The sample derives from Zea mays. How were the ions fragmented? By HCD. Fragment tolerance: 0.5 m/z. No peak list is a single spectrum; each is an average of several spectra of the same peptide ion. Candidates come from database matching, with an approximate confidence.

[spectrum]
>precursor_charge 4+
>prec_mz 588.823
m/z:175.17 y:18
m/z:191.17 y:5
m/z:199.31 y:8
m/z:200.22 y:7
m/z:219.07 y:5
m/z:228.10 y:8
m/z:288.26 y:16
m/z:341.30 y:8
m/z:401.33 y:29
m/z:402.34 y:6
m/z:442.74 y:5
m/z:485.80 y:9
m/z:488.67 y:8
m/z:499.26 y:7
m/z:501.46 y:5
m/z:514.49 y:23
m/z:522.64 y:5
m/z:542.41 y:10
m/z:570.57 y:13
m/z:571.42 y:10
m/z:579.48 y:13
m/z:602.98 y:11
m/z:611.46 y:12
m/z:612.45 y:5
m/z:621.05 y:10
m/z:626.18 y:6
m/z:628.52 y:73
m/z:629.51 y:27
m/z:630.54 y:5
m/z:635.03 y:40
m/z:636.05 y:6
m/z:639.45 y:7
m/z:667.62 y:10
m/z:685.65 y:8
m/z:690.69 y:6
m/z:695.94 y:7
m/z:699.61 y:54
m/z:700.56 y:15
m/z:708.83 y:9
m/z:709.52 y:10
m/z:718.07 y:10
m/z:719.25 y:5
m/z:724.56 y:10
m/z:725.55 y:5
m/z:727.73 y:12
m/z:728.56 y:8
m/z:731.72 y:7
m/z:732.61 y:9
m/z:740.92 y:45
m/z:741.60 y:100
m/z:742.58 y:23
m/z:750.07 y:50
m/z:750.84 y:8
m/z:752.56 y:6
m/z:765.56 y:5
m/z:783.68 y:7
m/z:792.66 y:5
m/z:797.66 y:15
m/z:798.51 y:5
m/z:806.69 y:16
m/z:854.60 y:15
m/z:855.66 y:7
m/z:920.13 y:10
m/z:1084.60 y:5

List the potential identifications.
M(+15.99)ATLHRDELGQETLLNLLLR
Posterior probability: 99%
Runners-up: n/a

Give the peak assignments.
741.60 = y6, 628.52 = y5, 699.61 = b12^2, 750.07 = b13^2, 740.92 = b13-H2O^2, 635.03 = b11^2, 401.33 = y3, 629.51 = y5 M+1, 514.49 = y4, 742.58 = y6 M+1, 175.17 = y1, 288.26 = y2, 806.69 = b14^2, 854.60 = y7, 797.66 = b14-H2O^2, 611.46 = y5-NH3, 920.13 = b16^2, 724.56 = y6-NH3, 542.41 = b9^2 or a5, 485.80 = b8^2, 855.66 = y7 M+1, 402.34 = y3 M+1, 219.07 = b2, 191.17 = a2, 612.45 = y5-NH3 M+1, 725.55 = y6-NH3 M+1, 1084.60 = y9